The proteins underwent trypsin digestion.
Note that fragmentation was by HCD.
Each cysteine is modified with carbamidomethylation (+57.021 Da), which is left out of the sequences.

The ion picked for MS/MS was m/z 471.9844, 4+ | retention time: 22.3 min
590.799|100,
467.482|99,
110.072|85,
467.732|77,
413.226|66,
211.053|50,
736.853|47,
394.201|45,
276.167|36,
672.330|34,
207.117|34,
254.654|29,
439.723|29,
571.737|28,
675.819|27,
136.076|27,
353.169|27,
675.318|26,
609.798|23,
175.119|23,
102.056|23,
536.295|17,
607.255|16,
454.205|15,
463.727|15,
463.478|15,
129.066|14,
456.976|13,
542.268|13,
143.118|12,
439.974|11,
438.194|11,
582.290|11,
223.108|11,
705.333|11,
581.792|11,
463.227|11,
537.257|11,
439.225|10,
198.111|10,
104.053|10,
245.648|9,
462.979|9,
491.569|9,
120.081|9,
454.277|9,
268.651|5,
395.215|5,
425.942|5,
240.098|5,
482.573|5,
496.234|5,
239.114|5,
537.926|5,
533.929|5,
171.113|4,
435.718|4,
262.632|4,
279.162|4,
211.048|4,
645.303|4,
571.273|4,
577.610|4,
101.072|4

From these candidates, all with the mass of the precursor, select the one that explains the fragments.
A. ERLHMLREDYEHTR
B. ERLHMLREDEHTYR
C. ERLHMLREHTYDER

Option A. How many b and y ions match? 19 for A, 12 for B and 7 for C.

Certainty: confident
Fragment ions:
y1 175.119
y2 276.167
y3 413.226
y3++ 207.117
y4 542.268
y5 705.333
y5++ 353.169
y9++ 609.798
y10++ 675.318
y11+++ 496.234
y12+++ 533.929
y13++++ 439.723
b4 536.295
b4++ 268.651
b9++ 590.799
b9+++ 394.201
b10++ 672.330
b11++ 736.853
b11+++ 491.569
b12+++ 537.257
y3-H2O 395.215
y3-H2O++ 198.111
y4-H2O++ 262.632
b9-H2O++ 581.792
b9-NH3++ 582.290
a1 102.056
precursor-H2O++++ 467.482
precursor-NH3++++ 467.732
internal HT 239.114
Imm-M 104.053
Imm-H 110.072
Imm-Y 136.076
y13++++ isotope 439.974
y10++ isotope 675.819